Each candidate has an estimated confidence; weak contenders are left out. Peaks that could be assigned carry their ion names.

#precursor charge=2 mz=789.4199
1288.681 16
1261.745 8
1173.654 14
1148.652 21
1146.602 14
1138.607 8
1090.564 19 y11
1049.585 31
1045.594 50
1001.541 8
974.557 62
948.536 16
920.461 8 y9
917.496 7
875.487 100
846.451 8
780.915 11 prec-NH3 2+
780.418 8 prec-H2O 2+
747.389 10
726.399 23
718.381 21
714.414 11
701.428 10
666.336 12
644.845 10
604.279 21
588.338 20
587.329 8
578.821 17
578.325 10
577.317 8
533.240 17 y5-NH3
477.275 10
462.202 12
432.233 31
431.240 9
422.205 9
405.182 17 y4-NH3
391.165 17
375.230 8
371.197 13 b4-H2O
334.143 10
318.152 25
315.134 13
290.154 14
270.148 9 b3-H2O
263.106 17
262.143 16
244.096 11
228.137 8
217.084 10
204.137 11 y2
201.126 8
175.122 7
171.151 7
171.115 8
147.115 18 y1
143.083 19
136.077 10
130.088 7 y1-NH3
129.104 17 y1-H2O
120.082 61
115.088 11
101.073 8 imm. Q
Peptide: STVTVGLADALQM[+15.9949]AGK [probable, 90%]
Theoretical neutral mass: 1576.8131 Da | Cleavages seen: 4 of 15

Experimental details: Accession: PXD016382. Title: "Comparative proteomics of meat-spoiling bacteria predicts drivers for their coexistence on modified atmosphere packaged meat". Experimental condition: material: bacterial cells; medium: meat simulation medium; time: exponential growth phase. The protein sample was treated with trypsin for digestion. Spectra were recorded on Q Exactive HF-X using HCD fragmentation.